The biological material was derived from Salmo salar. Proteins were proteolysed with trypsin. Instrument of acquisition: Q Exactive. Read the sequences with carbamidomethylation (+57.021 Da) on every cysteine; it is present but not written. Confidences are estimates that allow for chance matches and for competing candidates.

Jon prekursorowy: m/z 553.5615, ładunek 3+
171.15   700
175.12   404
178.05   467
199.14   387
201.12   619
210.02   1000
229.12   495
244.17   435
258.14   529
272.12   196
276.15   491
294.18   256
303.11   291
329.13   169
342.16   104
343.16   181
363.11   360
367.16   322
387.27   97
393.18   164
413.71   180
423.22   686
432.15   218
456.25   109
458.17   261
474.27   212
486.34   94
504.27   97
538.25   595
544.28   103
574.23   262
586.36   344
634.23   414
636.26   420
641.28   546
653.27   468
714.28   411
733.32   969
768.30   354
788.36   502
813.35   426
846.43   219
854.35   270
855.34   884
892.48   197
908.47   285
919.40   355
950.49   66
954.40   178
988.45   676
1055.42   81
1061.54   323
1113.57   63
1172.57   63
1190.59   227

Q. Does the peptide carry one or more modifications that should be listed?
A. Yep: deamidation on N12.

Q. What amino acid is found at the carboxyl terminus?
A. Lysine (K)

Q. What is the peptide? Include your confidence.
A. MCAAEAAVSDDN[Deamidated]FEK 99%

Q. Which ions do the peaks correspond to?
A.
- 276.15: y2 +EK
- 423.22: y3 +F
- 538.25: y4 +N[Deamidated]
- 653.27: y5 +D
- 768.30: y6 +D
- 855.34: y7 +S
- 954.40: y8 +V
- 363.11: b3 +MCA
- 634.23: b6 +AEA
- 258.14: y2-H2O
- 272.12: internal AAE
- 303.11: internal CAA
- 343.16: internal AAEA
- 432.15: internal CAAE